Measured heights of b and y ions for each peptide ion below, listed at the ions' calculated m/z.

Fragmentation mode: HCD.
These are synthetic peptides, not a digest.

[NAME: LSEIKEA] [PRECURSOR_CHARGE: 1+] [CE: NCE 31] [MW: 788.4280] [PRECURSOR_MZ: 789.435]
# mass	Abundance %	Ion
201.123	15	b2
330.166	100	b3
347.193	71	y3
443.250	23	b4
460.277	18	y4
676.351	10	y6
700.388	45	b6

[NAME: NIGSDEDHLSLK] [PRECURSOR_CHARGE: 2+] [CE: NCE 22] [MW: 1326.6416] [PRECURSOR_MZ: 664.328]
# mass	Abundance %	Ion
147.113	5	y1
228.134	46	b2
260.197	3	y2
285.156	4	b3
347.229	9	y3
372.188	3	b4
460.313	3	y4
487.215	2	b5
522.254	2	y9(2+)
550.765	48	y10(2+)
597.372	5	y5
607.307	19	y11(2+)
712.399	4	y6
731.284	2	b7
841.441	5	y7
868.343	2	b8
956.468	8	y8
981.427	5	b9
1043.500	13	y9
1068.459	3	b10
1100.522	100	y10
1181.543	3	b11

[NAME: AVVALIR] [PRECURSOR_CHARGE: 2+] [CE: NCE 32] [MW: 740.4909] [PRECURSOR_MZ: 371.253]
# mass	Abundance %	Ion
171.113	37	b2
175.119	38	y1
270.181	4	b3
288.203	8	y2
401.287	23	y3
472.324	66	y4
571.393	100	y5
670.461	3	y6

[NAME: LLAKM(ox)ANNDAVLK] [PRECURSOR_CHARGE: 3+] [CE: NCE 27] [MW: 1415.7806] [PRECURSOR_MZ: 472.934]
# mass	Abundance %	Ion
147.113	8	y1
227.175	19	b2
260.197	11	y2
359.265	3	y3
430.302	8	y4
496.247	2	y9(2+)
545.329	5	y5
560.295	15	y10(2+)
595.814	100	y11(2+)
652.356	41	y12(2+)
659.372	8	y6
773.415	5	y7
844.452	10	y8
991.488	15	y9

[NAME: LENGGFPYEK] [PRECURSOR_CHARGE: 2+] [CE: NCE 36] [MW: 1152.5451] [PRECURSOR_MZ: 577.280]
# mass	Abundance %	Ion
147.113	7	y1
243.134	27	b2
276.155	16	y2
357.177	1	b3
439.219	10	y3
536.271	100	y4
683.340	8	y5
740.361	6	y6
797.383	15	y7
911.426	20	y8
1040.468	5	y9

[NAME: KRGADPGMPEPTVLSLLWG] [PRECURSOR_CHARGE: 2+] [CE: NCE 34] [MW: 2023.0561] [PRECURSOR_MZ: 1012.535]
# mass	Abundance %	Ion
262.119	23	y2
285.203	2	b2
375.203	6	y3
413.262	2	b4
520.253	4	b10(2+)
528.289	100	b5
619.303	11	b12(2+)
668.838	22	b13(2+)
682.363	4	b7
725.380	22	b14(2+)
768.896	28	b15(2+)
813.404	29	b8
825.438	25	b16(2+)
881.980	19	b17(2+)
910.456	2	b9
975.019	3	b18(2+)
1039.499	17	b10
1336.668	2	b13
1449.752	2	b14